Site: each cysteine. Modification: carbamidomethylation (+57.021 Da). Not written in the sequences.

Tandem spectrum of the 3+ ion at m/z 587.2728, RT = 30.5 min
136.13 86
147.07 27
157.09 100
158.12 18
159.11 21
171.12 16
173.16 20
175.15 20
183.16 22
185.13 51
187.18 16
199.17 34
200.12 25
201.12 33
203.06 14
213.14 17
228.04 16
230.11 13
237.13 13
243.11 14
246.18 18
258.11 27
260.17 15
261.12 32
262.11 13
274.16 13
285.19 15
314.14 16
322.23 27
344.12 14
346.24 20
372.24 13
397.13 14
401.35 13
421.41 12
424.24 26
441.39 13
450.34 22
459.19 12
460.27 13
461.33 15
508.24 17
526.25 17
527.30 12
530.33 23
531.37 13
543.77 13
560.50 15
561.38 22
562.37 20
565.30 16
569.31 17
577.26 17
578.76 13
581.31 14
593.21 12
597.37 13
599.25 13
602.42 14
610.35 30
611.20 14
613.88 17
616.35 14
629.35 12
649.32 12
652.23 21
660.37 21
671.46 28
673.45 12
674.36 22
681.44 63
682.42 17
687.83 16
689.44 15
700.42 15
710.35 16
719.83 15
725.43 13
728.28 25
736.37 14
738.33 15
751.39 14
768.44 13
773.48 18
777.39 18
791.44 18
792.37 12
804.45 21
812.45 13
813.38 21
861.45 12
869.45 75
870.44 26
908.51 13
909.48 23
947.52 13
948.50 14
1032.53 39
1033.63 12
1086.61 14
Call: AIETDPTYGMAWYNK [confident]
PTMs: none; Calculated mass: 1758.7923 Da; Backbone bonds with an ion: 11 of 14; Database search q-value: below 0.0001; Protein match: Tetratricopeptide TPR_2 repeat protein (Nmar_0681, A9A488); Residues: 130-144; Protein's organism: Nitrosopumilus maritimus; Measured neutral mass: 1758.797 Da
Fragment matches: Y immonium (136.13) | y1 (147.07) | a2 (157.09) | W immonium (159.11) | b2 (185.13) | y2 (261.12) | y3 (424.24) | b5 (530.33) | y4 (610.35) | y4 13C (611.20) | y11 2+ (673.45) | y5 (681.44) | y5 13C (682.42) | b7 (728.28) | y6 (812.45) | y7 (869.45) | y7 13C (870.44) | b9 (948.50) | y8 (1032.53) | y8 13C (1033.63)

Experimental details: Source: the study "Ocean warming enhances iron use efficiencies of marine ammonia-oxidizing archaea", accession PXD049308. Taxon: Nitrosopumilus maritimus SCM1. Enzymatic digestion was performed using trypsin. MS/MS acquired on Orbitrap Fusion. Fragments were measured at unit resolution, so match them within 0.5 m/z.